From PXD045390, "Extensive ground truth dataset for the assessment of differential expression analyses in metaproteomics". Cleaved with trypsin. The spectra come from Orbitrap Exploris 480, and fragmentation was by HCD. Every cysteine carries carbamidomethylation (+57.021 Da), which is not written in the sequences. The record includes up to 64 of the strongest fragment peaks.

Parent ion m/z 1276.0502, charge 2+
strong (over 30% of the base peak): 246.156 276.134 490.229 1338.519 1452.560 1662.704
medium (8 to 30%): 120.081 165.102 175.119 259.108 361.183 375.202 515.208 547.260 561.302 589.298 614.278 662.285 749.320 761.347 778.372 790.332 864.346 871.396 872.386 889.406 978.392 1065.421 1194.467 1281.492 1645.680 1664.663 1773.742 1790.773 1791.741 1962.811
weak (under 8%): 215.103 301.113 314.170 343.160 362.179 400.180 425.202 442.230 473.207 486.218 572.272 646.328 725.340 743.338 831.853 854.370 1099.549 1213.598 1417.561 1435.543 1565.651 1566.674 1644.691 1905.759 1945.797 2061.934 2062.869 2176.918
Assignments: 175.119: y1, 246.156: y2, 361.183: y3, 547.260: y4, 662.285: y5, 749.320: y6, 864.346: y7, 978.392: y8, 1065.421: y9, 1194.467: y10, 1281.492: y11, 1338.519: y12, 1452.560: y13, 1565.651: y14, 1662.704: y15, 831.853: y15²⁺, 1790.773: y16, 1962.811: y18, 2176.918: y20, 276.134: b2, 375.202: b3, 490.229: b4, 589.298: b5, 761.347: b7, 889.406: b8, 1099.549: b10, 1435.543: y13-NH3, 1644.691: y15-H2O, 1645.680: y15-NH3, 1773.742: y16-NH3, 259.108: b2-NH3, 473.207: b4-NH3, 572.272: b5-NH3, 743.338: b7-H2O, 871.396: b8-H2O, 872.386: b8-NH3, 561.302: a5, 215.103: int VD, 301.113: int GDQ, 314.170: int VDV, 343.160: int QVD, 400.180: int VGDQ, 442.230: int QVDV, 120.081: imm(F)
Potential peptides:
1. FQVDVGDQPLNGSESNDSDWDAR (prob. 0.99)
PTMs: none | Monoisotopic mass: 2550.0895 Da | Backbone bonds with an ion: 20 of 22 | Measured neutral mass: 2550.086 Da